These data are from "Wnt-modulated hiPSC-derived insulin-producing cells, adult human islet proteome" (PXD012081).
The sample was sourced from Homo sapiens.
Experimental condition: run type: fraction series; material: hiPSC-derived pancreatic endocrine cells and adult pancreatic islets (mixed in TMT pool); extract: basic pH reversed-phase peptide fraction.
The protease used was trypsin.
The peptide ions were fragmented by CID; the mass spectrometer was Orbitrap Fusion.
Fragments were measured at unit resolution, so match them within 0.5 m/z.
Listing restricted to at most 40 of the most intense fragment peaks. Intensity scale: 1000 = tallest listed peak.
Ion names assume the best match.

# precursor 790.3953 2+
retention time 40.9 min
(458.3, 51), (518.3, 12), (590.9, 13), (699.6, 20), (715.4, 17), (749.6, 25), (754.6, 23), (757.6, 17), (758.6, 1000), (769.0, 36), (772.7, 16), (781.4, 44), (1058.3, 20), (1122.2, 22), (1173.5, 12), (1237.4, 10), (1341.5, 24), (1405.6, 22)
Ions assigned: 518.3 -> y4 | 458.3 -> b2 +[TMT6plex]-ID | 1405.6 -> b10 | 1173.5 -> b8-18 | 758.6 -> a5 | 781.4 -> parent-18^2+
Leading candidate: [TMT6plex]-IDQISM[Oxidation]EEVDR - 0.90
Formula: C62[13C]4H111N16[15N]O25S; Precursor error: -0.1 ppm; Cleavages seen: 3 of 10; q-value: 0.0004; Source protein: Developmentally-regulated GTP-binding protein 2 (DRG2, P55039); Location: 248-258; Taxon: Homo sapiens; Stretches of unproven order: I1-D2, Q3-E7, E8-D10